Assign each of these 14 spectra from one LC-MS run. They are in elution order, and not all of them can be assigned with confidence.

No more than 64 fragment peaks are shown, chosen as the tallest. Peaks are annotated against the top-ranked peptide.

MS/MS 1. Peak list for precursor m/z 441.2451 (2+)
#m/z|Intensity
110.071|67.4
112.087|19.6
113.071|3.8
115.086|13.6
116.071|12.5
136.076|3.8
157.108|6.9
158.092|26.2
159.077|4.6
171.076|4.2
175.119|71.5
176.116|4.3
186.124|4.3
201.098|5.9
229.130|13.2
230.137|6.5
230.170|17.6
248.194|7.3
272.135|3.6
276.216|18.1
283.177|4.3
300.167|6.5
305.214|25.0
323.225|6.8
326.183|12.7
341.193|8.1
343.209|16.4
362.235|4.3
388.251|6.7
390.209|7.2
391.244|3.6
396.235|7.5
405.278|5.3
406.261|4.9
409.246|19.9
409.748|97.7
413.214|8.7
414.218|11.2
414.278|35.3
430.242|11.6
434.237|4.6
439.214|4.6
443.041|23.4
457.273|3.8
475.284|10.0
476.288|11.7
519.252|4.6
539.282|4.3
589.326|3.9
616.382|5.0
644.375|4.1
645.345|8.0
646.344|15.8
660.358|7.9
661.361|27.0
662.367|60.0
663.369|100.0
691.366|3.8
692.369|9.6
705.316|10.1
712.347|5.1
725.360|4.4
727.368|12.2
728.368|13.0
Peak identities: no ion series assigned
Suggested sequence: unidentified

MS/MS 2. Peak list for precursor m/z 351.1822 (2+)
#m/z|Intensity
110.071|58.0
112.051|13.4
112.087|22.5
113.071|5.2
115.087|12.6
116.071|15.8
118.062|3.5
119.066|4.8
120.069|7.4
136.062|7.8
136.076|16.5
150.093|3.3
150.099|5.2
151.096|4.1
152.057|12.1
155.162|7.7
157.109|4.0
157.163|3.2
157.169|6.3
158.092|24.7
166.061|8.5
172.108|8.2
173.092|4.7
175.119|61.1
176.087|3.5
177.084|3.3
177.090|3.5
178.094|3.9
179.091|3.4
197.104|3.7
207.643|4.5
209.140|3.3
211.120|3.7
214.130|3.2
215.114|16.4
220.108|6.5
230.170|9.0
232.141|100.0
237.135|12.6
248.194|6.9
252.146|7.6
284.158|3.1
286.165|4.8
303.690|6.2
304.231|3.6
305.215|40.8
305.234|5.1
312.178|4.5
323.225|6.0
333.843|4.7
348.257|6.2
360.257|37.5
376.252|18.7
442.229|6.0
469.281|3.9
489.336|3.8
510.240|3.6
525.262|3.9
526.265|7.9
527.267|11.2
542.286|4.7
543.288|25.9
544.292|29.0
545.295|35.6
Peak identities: no ion series assigned
Suggested sequence: unknown

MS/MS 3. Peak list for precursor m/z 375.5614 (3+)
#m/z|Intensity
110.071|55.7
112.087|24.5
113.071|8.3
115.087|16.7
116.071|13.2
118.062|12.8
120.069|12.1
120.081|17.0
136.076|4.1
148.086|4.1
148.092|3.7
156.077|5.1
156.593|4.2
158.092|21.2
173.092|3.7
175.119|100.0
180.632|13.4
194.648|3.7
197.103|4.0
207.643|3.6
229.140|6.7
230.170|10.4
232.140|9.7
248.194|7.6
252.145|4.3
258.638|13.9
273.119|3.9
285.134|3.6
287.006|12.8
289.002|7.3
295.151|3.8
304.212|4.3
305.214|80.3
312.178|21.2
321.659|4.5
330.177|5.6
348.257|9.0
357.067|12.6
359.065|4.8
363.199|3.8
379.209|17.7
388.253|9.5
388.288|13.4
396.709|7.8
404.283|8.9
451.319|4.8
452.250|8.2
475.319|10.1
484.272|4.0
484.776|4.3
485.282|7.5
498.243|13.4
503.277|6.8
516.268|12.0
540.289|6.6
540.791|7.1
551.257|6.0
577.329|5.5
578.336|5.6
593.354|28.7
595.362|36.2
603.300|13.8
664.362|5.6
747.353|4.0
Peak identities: no ion series assigned
Suggested sequence: unidentified

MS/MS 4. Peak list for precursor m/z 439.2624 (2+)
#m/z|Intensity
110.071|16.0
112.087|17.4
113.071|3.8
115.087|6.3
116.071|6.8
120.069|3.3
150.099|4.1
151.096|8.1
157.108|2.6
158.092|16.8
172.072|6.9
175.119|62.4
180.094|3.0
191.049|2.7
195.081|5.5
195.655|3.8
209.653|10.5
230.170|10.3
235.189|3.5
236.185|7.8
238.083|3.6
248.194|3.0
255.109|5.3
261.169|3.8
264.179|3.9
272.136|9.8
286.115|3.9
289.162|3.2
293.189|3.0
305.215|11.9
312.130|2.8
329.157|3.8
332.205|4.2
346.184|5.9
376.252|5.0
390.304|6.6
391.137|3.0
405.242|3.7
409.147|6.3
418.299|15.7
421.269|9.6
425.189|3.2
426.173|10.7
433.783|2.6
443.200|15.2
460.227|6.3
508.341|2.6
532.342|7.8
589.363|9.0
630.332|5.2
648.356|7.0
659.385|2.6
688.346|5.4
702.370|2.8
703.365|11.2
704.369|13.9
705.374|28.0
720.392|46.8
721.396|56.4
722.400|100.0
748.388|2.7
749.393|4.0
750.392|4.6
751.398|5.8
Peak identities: no ion series assigned
Suggested sequence: unknown

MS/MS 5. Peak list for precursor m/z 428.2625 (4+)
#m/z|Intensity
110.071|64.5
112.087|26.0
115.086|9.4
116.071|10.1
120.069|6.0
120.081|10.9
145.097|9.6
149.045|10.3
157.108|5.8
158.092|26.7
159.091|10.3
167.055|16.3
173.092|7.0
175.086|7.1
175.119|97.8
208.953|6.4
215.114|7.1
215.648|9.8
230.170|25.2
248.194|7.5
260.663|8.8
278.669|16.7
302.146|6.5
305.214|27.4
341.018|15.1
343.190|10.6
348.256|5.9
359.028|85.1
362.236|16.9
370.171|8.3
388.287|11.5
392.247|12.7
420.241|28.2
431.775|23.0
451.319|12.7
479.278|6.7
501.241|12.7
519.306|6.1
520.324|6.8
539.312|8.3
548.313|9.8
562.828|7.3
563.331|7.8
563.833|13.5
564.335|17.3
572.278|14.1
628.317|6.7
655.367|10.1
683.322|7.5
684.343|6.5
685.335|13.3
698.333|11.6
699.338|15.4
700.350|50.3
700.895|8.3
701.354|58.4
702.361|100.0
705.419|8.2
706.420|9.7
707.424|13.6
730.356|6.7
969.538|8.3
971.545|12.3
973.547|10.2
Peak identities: no ion series assigned
Suggested sequence: unknown

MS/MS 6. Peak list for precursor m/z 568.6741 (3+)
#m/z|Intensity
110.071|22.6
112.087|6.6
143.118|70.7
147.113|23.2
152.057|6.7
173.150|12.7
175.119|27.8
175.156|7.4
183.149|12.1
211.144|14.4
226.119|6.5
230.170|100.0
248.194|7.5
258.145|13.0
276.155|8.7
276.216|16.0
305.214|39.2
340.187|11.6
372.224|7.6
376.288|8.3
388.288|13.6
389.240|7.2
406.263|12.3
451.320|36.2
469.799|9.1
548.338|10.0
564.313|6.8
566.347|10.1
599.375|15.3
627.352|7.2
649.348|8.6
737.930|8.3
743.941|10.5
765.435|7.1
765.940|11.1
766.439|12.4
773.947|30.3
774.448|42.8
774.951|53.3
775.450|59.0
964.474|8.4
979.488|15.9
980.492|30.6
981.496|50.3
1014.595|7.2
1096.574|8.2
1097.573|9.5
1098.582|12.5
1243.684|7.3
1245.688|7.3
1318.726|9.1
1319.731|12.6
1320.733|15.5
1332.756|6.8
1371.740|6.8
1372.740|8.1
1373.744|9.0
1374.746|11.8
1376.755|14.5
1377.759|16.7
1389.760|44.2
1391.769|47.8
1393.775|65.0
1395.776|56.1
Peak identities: 451.320 is y1 +K[+304.2071], 566.347 is y2 +D, 406.263 is b1 +[+304.2071]-T, 649.348 is b3 +EN, 627.352 is b6(2+) +GK[+304.2071]D, 548.338 is y2-18, 305.214 is whole tag
Suggested sequence: [+304.2071]-TENGK[+304.2071]DK[+304.2071]
How sure: 0.60
Other possibilities: other (prob. 0.40)

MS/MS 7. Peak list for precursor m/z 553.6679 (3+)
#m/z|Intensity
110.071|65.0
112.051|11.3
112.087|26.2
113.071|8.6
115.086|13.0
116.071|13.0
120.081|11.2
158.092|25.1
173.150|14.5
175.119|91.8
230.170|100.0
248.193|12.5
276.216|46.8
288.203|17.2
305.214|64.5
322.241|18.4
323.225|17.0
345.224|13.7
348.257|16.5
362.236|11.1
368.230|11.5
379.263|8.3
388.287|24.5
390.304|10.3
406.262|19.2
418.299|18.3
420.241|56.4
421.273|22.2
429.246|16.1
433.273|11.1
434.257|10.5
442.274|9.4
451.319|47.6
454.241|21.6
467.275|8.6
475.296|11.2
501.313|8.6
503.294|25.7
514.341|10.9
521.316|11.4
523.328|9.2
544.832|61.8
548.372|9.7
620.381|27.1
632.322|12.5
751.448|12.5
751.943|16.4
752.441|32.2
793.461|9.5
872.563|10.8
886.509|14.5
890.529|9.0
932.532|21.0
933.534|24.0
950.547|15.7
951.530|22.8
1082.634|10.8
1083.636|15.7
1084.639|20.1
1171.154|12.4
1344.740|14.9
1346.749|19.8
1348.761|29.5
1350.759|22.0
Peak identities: no ion series assigned
Suggested sequence: no reliable match

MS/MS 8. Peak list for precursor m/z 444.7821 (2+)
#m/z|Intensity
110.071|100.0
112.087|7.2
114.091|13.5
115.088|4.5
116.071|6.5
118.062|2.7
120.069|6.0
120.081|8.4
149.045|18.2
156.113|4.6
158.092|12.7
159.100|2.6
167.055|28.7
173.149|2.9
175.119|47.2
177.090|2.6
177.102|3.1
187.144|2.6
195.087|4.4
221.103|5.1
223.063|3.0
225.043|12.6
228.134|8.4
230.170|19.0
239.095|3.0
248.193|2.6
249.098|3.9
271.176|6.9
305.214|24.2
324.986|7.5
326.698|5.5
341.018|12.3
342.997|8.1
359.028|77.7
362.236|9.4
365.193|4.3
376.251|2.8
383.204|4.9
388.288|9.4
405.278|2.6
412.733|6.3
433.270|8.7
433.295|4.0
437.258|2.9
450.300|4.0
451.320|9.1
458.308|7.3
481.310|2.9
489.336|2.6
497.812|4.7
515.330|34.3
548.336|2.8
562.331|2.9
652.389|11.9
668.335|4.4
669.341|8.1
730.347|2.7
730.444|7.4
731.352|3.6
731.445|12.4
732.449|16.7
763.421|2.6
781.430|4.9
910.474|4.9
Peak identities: no ion series assigned
Suggested sequence: not identified
Some peaks fit a peptide that may have been co-isolated: [+304.2071]-GAK[+304.2071]EEHGGLIR/4 at m/z 444.52, with 175.119 is y1, 433.270 is b2, 458.308 is y4, 515.330 is y5, 652.389 is y6, 781.430 is y7, 910.474 is y8

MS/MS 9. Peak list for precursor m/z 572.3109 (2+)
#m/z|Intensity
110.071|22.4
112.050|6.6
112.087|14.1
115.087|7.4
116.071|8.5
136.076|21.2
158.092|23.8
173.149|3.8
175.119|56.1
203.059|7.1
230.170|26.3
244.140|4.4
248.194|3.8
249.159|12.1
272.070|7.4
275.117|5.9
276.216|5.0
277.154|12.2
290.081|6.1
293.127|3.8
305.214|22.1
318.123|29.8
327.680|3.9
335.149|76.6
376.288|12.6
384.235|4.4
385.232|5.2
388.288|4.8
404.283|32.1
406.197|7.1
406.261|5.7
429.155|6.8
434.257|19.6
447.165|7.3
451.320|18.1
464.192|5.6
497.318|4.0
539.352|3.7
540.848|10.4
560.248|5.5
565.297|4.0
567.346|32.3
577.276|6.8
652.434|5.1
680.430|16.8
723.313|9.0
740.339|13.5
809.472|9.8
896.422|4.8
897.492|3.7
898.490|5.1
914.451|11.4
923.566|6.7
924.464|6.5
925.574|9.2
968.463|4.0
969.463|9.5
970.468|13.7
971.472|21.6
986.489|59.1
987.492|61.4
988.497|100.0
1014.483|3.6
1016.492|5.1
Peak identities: no ion series assigned
Suggested sequence: no reliable match

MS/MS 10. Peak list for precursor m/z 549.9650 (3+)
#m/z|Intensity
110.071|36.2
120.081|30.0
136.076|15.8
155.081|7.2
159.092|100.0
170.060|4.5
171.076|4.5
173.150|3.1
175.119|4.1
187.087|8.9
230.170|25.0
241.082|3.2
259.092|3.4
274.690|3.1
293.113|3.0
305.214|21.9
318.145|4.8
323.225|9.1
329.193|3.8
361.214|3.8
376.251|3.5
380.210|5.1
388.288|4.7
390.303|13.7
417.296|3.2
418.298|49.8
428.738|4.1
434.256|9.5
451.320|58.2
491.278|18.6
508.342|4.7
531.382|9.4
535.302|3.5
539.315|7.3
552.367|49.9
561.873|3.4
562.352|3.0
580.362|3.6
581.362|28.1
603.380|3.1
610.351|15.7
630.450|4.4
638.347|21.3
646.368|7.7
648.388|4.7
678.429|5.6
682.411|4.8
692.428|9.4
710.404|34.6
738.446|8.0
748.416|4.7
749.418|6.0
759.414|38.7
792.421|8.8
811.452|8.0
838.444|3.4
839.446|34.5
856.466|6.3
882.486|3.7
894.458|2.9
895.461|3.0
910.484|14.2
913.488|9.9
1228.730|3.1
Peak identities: no ion series assigned
Suggested sequence: no reliable match

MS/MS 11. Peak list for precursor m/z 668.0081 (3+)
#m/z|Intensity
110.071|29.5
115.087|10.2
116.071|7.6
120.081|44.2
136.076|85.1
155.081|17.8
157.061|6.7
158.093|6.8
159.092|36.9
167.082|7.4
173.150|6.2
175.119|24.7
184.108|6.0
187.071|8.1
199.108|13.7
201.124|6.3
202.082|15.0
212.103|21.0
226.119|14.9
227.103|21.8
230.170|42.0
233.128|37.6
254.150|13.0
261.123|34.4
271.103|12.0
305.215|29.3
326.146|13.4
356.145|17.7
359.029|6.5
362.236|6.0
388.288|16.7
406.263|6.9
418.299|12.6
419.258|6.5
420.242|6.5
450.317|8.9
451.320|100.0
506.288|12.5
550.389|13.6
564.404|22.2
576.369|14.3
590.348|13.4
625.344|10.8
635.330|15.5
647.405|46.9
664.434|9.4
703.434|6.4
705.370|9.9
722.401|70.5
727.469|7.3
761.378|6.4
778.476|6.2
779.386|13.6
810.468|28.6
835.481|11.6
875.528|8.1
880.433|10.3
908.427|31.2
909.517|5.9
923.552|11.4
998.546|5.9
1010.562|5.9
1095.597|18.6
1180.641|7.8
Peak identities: no ion series assigned
Suggested sequence: unidentified

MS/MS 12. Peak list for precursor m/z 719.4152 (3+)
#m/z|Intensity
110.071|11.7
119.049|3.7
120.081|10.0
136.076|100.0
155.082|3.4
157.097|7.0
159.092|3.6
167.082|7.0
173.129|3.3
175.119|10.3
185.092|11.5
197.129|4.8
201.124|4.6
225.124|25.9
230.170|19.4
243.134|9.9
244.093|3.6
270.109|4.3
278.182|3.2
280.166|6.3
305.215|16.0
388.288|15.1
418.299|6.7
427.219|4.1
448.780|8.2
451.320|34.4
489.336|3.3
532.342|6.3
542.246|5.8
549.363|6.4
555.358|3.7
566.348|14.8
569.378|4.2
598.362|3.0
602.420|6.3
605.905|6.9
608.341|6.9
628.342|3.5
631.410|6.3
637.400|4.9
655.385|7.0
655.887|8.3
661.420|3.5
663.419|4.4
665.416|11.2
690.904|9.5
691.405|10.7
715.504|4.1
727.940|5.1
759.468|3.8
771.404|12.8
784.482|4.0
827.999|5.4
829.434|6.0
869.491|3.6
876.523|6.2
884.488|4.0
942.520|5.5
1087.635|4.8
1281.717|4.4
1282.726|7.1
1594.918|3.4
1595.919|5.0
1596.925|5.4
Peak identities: no ion series assigned
Suggested sequence: no confident match
Some peaks fit a peptide that may have been co-isolated: [+304.2071]-IGGVQQDTILAEGLHFR/3 at m/z 720.07, with 175.119 is y1, 532.342 is b3, 631.410 is b4, 759.468 is b5, 829.434 is y7, 942.520 is y8

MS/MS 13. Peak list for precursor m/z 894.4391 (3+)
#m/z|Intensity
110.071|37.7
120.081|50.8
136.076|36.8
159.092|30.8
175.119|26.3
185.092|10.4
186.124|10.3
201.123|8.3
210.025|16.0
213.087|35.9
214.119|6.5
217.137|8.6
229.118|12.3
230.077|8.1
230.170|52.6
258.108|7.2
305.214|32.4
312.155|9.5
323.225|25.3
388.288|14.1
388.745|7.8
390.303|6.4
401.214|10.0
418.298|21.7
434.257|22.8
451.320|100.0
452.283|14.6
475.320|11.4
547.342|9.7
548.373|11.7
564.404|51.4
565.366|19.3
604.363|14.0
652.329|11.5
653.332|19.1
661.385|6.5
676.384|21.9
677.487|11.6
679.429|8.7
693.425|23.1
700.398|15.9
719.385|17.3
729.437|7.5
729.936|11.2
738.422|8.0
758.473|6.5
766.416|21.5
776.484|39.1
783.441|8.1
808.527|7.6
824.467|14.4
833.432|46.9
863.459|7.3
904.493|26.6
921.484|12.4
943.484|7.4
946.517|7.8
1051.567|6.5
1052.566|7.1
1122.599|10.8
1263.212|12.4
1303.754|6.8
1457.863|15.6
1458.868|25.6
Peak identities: no ion series assigned
Suggested sequence: unassigned

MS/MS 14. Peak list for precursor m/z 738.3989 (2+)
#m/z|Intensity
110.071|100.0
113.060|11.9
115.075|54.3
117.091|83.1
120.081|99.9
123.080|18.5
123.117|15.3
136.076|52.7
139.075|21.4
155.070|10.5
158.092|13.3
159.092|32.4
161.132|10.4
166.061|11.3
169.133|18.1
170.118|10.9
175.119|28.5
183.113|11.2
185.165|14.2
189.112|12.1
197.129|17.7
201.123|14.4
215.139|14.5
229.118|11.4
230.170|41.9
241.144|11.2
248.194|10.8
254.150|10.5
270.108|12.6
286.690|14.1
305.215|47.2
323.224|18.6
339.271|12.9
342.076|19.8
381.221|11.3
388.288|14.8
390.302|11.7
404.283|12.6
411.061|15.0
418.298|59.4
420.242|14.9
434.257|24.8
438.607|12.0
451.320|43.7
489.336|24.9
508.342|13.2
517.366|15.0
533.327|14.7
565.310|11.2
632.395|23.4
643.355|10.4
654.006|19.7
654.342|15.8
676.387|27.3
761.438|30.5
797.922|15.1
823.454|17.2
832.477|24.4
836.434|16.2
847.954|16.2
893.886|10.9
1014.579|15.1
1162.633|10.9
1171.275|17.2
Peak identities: no ion series assigned
Suggested sequence: no reliable match

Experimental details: The analysed material came from Homo sapiens. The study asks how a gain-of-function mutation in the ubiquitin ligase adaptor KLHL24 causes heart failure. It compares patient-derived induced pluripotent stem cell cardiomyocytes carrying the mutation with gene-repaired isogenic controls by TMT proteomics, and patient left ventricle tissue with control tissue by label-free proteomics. Digestion: trypsin. These are HCD spectra acquired on Orbitrap Exploris 480.